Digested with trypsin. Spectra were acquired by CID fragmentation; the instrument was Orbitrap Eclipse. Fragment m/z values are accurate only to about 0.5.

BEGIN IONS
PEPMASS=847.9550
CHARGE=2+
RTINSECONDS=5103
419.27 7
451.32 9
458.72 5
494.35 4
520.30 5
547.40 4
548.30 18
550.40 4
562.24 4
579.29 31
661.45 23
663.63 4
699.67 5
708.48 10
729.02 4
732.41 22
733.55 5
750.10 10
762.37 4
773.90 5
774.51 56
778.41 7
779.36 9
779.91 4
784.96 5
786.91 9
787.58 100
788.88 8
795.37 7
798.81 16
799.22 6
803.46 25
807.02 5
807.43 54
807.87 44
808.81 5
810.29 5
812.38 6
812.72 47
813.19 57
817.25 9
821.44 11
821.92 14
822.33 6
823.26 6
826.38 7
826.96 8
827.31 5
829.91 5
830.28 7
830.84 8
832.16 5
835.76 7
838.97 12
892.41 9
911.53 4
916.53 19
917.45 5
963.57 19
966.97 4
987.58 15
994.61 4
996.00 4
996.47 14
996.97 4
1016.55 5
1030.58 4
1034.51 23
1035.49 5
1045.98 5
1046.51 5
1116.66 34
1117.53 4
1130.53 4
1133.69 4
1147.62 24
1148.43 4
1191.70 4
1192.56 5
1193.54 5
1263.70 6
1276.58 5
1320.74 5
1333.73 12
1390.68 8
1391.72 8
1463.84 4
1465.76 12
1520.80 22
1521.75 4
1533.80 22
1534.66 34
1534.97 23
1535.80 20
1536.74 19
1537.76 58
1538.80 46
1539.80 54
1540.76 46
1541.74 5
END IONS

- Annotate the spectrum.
  579.29 (y5) | 708.48 (y6) | 779.36 (y7) | 892.41 (y8) | 963.57 (y9) | 1034.51 (y10) | 1147.62 (y11) | 1276.58 (y12) | 1333.73 (y13) | 419.27 (b2) | 548.30 (b3) | 661.45 (b4) | 732.41 (b5) | 803.46 (b6) | 916.53 (b7) | 987.58 (b8) | 1116.66 (b9) | 1263.70 (b10) | 1320.74 (b11) | 1391.72 (b12) | 1520.80 (b13) | 562.24 (y5-NH3) | 762.37 (y7-NH3) | 1016.55 (y10-H2O) | 1130.53 (y11-NH3) | 520.30 (a3) | 838.97 (p-H2O²⁺) | 733.55 (b5 M+1) | 917.45 (b7 M+1) | 1035.49 (y10 M+1) | 1117.53 (b9 M+1) | 1148.43 (y11 M+1) | 1521.75 (b13 M+1)

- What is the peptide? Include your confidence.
  [TMTpro]-GGELAALAEFGAER (0.99)

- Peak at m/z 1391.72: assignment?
  Assignment for m/z 1391.72: b12, i.e. the first 12 residues (GGELAALAEFGA), charge 1+.

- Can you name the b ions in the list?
  b2, b3, b4, b5, b6, b7, b8, b9, b10, b11, b12 and b13.

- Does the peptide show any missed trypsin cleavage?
  Missed cleavages: none.

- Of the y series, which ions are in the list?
  y5, y6, y7, y8, y9, y10, y11, y12 and y13.